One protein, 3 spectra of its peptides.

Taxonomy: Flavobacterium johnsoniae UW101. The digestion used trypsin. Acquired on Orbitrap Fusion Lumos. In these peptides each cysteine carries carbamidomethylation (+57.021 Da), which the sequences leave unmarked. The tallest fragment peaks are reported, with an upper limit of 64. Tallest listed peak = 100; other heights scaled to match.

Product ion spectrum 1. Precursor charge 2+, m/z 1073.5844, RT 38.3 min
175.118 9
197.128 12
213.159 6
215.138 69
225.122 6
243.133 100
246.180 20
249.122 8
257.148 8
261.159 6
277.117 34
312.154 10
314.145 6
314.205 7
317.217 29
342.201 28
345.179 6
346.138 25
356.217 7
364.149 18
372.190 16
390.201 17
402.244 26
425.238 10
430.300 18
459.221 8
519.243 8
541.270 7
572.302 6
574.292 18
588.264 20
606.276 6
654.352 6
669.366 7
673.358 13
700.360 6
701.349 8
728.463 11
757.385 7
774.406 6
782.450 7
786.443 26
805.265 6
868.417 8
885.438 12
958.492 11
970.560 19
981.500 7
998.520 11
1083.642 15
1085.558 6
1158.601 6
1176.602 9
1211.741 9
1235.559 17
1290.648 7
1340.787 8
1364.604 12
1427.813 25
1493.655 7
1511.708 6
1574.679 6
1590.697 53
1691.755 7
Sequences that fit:
* EIFESISEKLNQGQIIAVK (confidence 0.99)
Fragment annotation:
175.118 9 unknown
197.128 12 unknown
213.159 6 unknown
215.138 69 a2
225.122 6 b2-H2O
243.133 100 b2
246.180 20 y2
249.122 8 FE-CO internal
257.148 8 unknown
261.159 6 IF internal
277.117 34 FE internal
312.154 10 unknown
314.145 6 QGQ internal
314.205 7 unknown
317.217 29 y3
342.201 28 unknown
345.179 6 unknown
346.138 25 FES-H2O internal
356.217 7 unknown
364.149 18 FES internal
372.190 16 b3-H2O
390.201 17 b3
402.244 26 unknown
425.238 10 unknown
430.300 18 y4
459.221 8 unknown
519.243 8 b4
541.270 7 unknown
572.302 6 unknown
574.292 18 unknown
588.264 20 b5-H2O
606.276 6 b5
654.352 6 unknown
669.366 7 unknown
673.358 13 unknown
700.360 6 unknown
701.349 8 b6-H2O
728.463 11 y7
757.385 7 unknown
774.406 6 unknown
782.450 7 unknown
786.443 26 unknown
805.265 6 unknown
868.417 8 unknown
885.438 12 unknown
958.492 11 unknown
970.560 19 y9
981.500 7 unknown
998.520 11 unknown
1083.642 15 y10
1085.558 6 unknown
1158.601 6 b10-H2O
1176.602 9 b10
1211.741 9 y11
1235.559 17 unknown
1290.648 7 b11
1340.787 8 y12
1364.604 12 unknown
1427.813 25 y13
1493.655 7 unknown
1511.708 6 unknown
1574.679 6 unknown
1590.697 53 unknown
1691.755 7 unknown

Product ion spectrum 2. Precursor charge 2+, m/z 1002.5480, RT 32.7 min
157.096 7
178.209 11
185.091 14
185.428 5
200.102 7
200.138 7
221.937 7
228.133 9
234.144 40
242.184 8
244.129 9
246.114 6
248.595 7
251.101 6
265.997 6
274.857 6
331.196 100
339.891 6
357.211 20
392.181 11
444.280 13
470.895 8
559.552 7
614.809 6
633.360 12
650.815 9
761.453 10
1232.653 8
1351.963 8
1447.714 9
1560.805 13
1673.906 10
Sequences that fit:
* LKDYLKDENITNIIPSK (confidence 0.99)
Fragment annotation:
157.096 7 PS-CO internal
178.209 11 unknown
185.091 14 PS internal
185.428 5 unknown
200.102 7 unknown
200.138 7 NI-CO internal
221.937 7 unknown
228.133 9 NI internal
234.144 40 y2
242.184 8 b2
244.129 9 KD internal
246.114 6 unknown
248.595 7 unknown
251.101 6 unknown
265.997 6 unknown
274.857 6 unknown
331.196 100 y3
339.891 6 unknown
357.211 20 b3
392.181 11 DYL internal
444.280 13 y4
470.895 8 unknown
559.552 7 unknown
614.809 6 unknown
633.360 12 b5
650.815 9 unknown
761.453 10 b6
1232.653 8 b10
1351.963 8 unknown
1447.714 9 unknown
1560.805 13 unknown
1673.906 10 b14

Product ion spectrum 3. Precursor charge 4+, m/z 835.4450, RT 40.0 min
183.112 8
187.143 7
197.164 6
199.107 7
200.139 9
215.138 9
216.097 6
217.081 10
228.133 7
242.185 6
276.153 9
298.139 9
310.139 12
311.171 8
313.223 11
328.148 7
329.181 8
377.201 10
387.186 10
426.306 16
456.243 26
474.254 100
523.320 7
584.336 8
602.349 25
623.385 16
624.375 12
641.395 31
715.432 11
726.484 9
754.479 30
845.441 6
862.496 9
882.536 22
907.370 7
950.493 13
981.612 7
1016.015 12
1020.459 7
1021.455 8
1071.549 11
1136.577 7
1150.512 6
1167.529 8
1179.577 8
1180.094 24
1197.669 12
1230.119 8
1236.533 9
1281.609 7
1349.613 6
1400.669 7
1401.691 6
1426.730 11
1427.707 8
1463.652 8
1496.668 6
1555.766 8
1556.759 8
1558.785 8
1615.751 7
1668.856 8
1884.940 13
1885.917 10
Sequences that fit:
* KAIINTIQVSEIETEERFDLFFIKPTEK (confidence 0.99)
Fragment annotation:
183.112 8 b2-NH3
187.143 7 TI-CO internal
197.164 6 unknown
199.107 7 PT internal
200.139 9 b2
215.138 9 TI internal
216.097 6 NT internal
217.081 10 SE internal
228.133 7 IN internal
242.185 6 IK internal
276.153 9 y2
298.139 9 unknown
310.139 12 PTE-H2O internal
311.171 8 INT-H2O internal
313.223 11 b3
328.148 7 PTE internal
329.181 8 INT internal
377.201 10 y3
387.186 10 unknown
426.306 16 b4
456.243 26 y4-H2O
474.254 100 y4
523.320 7 b5-NH3
584.336 8 y5-H2O
602.349 25 y5
623.385 16 b6-H2O
624.375 12 b6-NH3
641.395 31 b6
715.432 11 y6
726.484 9 a7
754.479 30 b7
845.441 6 unknown
862.496 9 y7
882.536 22 b8
907.370 7 unknown
950.493 13 y15²⁺
981.612 7 b9
1016.015 12 unknown
1020.459 7 unknown
1021.455 8 unknown
1071.549 11 y17²⁺
1136.577 7 unknown
1150.512 6 unknown
1167.529 8 unknown
1179.577 8 unknown
1180.094 24 unknown
1197.669 12 b11
1230.119 8 unknown
1236.533 9 unknown
1281.609 7 unknown
1349.613 6 unknown
1400.669 7 unknown
1401.691 6 unknown
1426.730 11 unknown
1427.707 8 unknown
1463.652 8 unknown
1496.668 6 unknown
1555.766 8 unknown
1556.759 8 unknown
1558.785 8 unknown
1615.751 7 unknown
1668.856 8 unknown
1884.940 13 unknown
1885.917 10 unknown

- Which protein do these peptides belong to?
  Carbamoyltransferase (Fjoh_3910, A5FCZ2).

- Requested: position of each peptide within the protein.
  KAIINTIQVSEIETEERFDLFFIKPTEK (67-94), EIFESISEKLNQGQIIAVK (204-222), LKDYLKDENITNIIPSK (645-661).

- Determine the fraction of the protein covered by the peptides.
  The covered part amounts to 64 of 756 residues (8%).